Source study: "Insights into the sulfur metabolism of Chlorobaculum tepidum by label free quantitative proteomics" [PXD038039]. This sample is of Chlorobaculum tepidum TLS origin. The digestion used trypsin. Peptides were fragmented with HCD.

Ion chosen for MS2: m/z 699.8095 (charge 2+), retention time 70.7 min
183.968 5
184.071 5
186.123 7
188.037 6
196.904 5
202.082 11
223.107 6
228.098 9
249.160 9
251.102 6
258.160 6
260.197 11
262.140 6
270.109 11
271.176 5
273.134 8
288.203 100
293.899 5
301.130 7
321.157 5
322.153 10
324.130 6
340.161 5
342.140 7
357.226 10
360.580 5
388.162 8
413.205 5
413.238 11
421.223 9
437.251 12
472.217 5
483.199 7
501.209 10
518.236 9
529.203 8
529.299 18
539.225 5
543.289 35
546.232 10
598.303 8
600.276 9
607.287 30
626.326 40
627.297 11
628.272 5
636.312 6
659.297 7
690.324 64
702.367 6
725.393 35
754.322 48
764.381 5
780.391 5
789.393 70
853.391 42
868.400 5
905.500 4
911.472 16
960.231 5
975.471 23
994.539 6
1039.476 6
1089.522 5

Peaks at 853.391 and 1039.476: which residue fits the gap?
A gap of 186.085 fits tryptophan (W), residue mass 186.079.

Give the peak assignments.
228.098 b3-H2O, 322.153 y2, 342.140 b4-H2O, 357.226 y3-CH4SO, 388.162 internal SNW, 421.223 y3, 518.236 a5, 529.203 b5-NH3, 543.289 y5-CH4SO, 546.232 b5, 607.287 y5, 628.272 b6-NH3, 690.324 y6-CH4SO, 754.322 y6, 789.393 y7-CH4SO, 853.391 y7, 975.471 y8-CH4SO, 1039.476 y8, 1089.522 y9-CH4SO

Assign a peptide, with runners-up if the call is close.
ASSNWVM[Oxidation]GEVM[Oxidation]R
Reliability: very high
Lower-ranked matches: n/a

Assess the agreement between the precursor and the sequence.
Calculated m/z: 699.8107; error: -1.7 ppm.

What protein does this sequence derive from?
Aspartyl/glutamyl-tRNA(Asn/Gln) amidotransferase subunit B (gatB, Q8KAE8), residues 340 to 351.

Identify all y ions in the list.
y2, y3, y5, y6, y7 and y8.

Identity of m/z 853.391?
m/z 853.391, ion y7, the last 7 residues (VMGEVMR), charge 1+.